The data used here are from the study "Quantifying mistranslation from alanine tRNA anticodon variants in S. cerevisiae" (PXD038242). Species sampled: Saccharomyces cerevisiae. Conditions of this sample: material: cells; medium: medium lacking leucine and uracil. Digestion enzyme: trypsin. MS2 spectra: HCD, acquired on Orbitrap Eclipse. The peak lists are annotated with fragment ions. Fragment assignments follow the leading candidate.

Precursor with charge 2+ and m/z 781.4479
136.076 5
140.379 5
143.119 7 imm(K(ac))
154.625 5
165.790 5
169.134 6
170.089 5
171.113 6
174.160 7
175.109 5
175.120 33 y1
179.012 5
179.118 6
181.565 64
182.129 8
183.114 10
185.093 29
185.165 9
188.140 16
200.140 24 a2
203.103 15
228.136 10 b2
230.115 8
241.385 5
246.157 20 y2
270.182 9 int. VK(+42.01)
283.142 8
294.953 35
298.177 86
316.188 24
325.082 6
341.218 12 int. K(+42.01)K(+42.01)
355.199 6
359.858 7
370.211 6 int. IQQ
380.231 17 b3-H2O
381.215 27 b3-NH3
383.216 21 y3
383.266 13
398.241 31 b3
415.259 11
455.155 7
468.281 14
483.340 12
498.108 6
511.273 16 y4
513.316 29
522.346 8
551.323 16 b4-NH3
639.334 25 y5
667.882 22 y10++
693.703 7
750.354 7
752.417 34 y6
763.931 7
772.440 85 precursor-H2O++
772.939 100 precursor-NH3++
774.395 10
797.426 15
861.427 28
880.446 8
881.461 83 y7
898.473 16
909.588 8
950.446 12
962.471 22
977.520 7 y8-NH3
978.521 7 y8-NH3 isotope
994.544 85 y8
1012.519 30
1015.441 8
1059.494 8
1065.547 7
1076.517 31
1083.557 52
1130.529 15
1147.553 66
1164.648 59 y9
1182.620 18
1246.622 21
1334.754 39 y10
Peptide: QVK(+42.01)K(+42.01)LEIQQHAR
Confidence: strong, 90%
Modified residues: acetylation on K3 and acetylation on K4
Elemental formula: C68H116N22O20
Theoretical neutral mass: 1560.8736 Da
Matched intensity: 47%
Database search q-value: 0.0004
Measured neutral mass: 1560.881 Da
Order not fixed by the main ion series: Q1-V2